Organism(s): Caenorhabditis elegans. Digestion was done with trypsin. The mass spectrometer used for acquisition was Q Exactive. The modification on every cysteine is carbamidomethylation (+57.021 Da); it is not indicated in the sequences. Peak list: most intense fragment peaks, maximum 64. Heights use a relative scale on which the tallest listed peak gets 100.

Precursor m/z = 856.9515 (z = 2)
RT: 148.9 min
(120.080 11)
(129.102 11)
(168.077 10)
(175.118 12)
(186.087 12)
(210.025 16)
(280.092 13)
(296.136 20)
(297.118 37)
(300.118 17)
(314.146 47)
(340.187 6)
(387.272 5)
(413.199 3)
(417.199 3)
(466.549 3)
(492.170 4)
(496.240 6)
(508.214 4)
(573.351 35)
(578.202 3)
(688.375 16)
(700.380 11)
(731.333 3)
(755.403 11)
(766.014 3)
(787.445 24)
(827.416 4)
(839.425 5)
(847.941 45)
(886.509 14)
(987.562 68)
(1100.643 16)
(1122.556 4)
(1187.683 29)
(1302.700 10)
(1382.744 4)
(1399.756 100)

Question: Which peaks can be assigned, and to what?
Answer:
175.118: y1 +R
387.272: y3 +LV
573.351: y4 +W
688.375: y5 +D
787.445: y6 +V
886.509: y7 +V
987.562: y8 +T
1100.643: y9 +I
1187.683: y10 +S
1302.700: y11 +D
1399.756: y12 +P
700.380: y12++
186.087: b2 +QG
314.146: b3 +Q
1382.744: y12-NH3
755.403: y13-H2O++
168.077: b2-H2O
296.136: b3-H2O
297.118: b3-NH3
508.214: b5-H2O
847.941: precursor-H2O++
300.118: PDS internal
413.199: PDSI internal
417.199: DSIT internal

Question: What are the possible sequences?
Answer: QGQPDSITVVDWLVR 0.99

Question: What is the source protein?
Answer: Xaa-Pro aminopeptidase app-1 (app-1, O44750), residues 97 to 111.